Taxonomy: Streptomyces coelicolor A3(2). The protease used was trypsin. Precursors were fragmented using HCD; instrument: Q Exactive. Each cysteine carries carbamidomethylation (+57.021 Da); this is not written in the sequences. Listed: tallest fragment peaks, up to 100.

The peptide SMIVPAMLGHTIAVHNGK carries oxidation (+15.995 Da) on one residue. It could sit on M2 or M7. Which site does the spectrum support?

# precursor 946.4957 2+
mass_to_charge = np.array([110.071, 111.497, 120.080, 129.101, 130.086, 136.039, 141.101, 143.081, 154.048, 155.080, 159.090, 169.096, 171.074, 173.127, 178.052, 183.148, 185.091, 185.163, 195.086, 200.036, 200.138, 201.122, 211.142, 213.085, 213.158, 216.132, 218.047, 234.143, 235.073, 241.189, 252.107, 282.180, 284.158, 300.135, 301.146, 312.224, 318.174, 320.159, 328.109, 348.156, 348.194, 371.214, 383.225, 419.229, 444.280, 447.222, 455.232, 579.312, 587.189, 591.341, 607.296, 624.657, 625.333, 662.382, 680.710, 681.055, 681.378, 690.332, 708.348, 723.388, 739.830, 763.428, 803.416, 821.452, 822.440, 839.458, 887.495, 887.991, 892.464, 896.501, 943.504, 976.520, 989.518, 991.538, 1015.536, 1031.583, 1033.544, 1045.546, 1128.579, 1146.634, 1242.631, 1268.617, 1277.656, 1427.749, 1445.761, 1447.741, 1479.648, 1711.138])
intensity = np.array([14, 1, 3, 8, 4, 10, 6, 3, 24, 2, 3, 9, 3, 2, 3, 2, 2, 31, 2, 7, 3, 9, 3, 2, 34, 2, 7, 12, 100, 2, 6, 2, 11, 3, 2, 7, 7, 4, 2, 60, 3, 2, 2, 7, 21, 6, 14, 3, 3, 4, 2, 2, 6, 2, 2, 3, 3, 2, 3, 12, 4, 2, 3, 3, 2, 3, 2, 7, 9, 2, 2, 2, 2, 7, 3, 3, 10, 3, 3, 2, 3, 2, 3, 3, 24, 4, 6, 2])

The modification is assigned to M2: SM[Oxidation]IVPAMLGHTIAVHNGK. Localization to M2 is in line with b2 at 235.073, b3 at 348.156 and y14 at 1445.761; localization to M7 is not.

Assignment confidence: high, 99%
Interpreted peaks: 318.174 y3; 455.232 y4; 625.333 y6; 839.458 y8; 976.520 y9; 1033.544 y10; 1146.634 y11; 1277.656 y12; 1445.761 y14; 723.388 y14²⁺; 235.073 b2; 348.156 b3; 447.222 b4; 129.101 y1-H2O; 130.086 y1-NH3; 301.146 y3-NH3; 821.452 y8-H2O; 822.440 y8-NH3; 1015.536 y10-H2O; 1427.749 y14-H2O; 171.074 b2-CH4SO; 284.158 b3-CH4SO; 383.225 b4-CH4SO; 989.518 b10-CH4SO; 320.159 a3; 419.229 a4; 141.101 int(PA-CO); 169.096 int(PA); 195.086 int(GH); 252.107 int(HN); 300.135 int(PAM); 607.296 int(PAMLGH); 110.071 H immonium
Probably mixed in: IVVTPDDGSDETAFPISK (2+), giving 213.158 b2; 234.143 y2; 312.224 b3; 444.280 y4; 591.341 y5; 662.382 y6; 763.428 y7; 892.464 y8